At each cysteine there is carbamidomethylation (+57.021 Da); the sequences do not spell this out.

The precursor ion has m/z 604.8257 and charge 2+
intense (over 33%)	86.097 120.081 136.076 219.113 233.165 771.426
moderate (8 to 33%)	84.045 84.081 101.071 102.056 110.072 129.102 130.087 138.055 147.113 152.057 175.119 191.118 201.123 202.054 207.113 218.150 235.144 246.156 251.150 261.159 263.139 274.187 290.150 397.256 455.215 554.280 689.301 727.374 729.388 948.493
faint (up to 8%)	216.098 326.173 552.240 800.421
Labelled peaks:
147.113  y1
397.256  y3
948.493  y8
261.159  b2
129.102  y1-H2O
130.087  y1-NH3
233.165  a2
84.081  immonium K-NH3
86.097  immonium L/I
110.072  immonium H
120.081  immonium F
Best candidate: LFDADLHHIK, probability 0.90
Modifications: none
Chemical formula: C56H85N15O15
Explained intensity: 43%
Backbone bonds with an ion: 3 of 9
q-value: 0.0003
Order taken from the database: L1-F2, D3-H7, H8-I9

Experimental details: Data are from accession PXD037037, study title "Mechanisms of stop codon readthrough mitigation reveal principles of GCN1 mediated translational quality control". Species listed for the study: Caenorhabditis elegans and Homo sapiens. The peptides come from proteins digested with trypsin. Tandem mass spectra were obtained on Q Exactive HF by means of HCD fragmentation.